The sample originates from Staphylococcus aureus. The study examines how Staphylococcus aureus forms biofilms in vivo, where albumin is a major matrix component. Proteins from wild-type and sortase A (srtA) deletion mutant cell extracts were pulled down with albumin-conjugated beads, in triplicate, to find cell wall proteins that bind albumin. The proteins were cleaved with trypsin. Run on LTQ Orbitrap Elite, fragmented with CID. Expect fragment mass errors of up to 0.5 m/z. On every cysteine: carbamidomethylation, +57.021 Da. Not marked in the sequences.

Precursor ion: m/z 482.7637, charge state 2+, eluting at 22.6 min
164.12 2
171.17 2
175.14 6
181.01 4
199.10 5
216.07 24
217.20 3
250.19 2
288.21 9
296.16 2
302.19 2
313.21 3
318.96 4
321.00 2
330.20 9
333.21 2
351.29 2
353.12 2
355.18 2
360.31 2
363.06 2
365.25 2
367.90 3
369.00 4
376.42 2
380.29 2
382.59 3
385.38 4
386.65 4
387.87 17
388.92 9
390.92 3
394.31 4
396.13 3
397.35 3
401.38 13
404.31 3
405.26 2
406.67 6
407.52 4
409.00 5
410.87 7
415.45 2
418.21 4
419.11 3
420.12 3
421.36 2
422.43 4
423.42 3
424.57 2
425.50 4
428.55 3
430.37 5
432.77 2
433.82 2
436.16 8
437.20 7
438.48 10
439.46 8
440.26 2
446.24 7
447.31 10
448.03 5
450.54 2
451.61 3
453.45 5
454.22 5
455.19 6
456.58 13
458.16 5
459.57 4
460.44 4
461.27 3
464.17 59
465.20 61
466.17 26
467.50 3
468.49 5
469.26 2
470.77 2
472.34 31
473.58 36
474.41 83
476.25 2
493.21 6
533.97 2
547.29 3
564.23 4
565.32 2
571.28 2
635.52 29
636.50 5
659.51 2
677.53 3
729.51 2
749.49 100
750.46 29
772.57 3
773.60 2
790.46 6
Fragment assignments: 175.14 y1 +R, 288.21 y2 +I, 401.38 y3 +L, 472.34 y4 +A, 635.52 y5 +Y, 749.49 y6 +N, 216.07 b2 +SQ, 330.20 b3 +N, 493.21 b4 +Y, 564.23 b5 +A, 790.46 b7 +LI, 199.10 b2-17, 313.21 b3-17, 473.58 p-18^2+, 565.32 b5 M+1, 636.50 y5 M+1, 750.46 y6 M+1
Candidates:
1) SQNYALIR (0.99)
Modified residues: none; Calculated mass: 963.5138 Da; Mass error: -1.0 ppm; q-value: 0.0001; Observed mass: 963.513 Da; Residues the ladder does not order: S1-Q2